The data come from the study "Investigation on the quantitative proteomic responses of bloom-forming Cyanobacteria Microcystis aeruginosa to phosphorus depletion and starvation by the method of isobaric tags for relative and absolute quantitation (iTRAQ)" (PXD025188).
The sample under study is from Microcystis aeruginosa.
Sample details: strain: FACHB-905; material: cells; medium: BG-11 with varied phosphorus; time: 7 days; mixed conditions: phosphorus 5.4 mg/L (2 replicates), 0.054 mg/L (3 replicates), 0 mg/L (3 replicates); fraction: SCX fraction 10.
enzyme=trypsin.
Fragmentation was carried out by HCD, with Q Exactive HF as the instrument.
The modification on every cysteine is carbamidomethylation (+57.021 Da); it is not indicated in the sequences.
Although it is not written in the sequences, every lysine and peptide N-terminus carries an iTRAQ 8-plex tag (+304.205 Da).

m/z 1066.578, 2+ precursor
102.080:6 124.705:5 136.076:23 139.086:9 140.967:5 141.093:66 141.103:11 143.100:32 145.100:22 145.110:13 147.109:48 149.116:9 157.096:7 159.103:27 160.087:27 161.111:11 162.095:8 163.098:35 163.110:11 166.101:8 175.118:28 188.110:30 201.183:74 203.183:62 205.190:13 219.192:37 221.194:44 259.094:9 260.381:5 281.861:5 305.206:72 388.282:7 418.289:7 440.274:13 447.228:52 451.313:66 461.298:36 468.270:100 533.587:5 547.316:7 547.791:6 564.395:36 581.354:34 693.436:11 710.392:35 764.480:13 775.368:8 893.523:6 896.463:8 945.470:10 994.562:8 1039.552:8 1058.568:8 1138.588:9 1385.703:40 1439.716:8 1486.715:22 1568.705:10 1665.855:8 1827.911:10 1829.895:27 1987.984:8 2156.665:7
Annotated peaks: 136.076 is Y immonium, 440.274 is a1, 451.313 is y1, 468.270 is b1, 564.395 is y2, 581.354 is b2, 693.436 is y3, 710.392 is b3, 764.480 is y4, 893.523 is y5, 896.463 is b5, 994.562 is y6, 1138.588 is b7, 1439.716 is b10
Match: YLEGEELTEAEIK
Reliability: 99%
Modifications: only the fixed ones
Protein match: Elongation factor G (fus, B0JSE1)
Position in protein: 220-232
Organism: Microcystis aeruginosa
Stretches of unproven order: G4-E5, E6-L7